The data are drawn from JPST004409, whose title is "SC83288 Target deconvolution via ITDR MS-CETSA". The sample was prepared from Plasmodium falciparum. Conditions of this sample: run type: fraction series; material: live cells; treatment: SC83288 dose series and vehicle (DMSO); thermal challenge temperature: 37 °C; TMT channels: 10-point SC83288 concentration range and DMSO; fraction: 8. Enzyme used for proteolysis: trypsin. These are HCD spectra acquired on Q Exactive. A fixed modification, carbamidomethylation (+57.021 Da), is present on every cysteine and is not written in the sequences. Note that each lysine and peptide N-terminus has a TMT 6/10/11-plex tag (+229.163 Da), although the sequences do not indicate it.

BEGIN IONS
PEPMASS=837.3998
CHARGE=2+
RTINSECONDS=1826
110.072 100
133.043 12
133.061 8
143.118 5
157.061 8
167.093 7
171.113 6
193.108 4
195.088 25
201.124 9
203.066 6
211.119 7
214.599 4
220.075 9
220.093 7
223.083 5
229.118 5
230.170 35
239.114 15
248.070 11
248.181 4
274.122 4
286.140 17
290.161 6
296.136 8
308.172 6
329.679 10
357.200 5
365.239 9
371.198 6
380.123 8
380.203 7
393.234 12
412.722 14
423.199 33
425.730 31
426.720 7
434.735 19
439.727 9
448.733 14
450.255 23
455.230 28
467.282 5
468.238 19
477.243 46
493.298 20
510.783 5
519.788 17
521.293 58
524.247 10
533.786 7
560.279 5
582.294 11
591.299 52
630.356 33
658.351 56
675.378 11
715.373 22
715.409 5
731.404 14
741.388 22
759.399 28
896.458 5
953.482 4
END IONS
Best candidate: YGAHTHGIDICSN 0.99
Modifications: only the fixed ones
Matched intensity: 77%
From protein: Phosphoethanolamine N-methyltransferase (PMT, Q8IDQ9)
Residues: 77-89
Observed mass: 1672.785 Da
Peak labels:
110.072: imm H
521.293: b3
658.351: b4
591.299: b9 2+
477.243: b7 2+
230.170: cleaved tag
423.199: HGID internal
630.356: a4
759.399: b5
195.088: HG internal
450.255: b2
741.388: b5-H2O
493.298: a3
468.238: b7-H2O 2+
286.140: GID internal
239.114: HT internal
448.733: b6 2+
731.404: a5
393.234: b1
133.043: imm C(cam)
248.070: CS internal
582.294: b9-H2O 2+
439.727: b6-H2O 2+
220.075: CS-CO internal
201.124: ID-CO internal
365.239: a1
133.061: y1
296.136: THG internal
380.123: y3
533.786: b8 2+
220.093: y2
211.119: HT-CO internal
167.093: HG-CO internal
308.172: HGI internal
171.113: GI internal
203.066: y2-NH3
143.118: GI-CO internal
896.458: b6
229.118: ID internal
274.122: IC internal
953.482: b7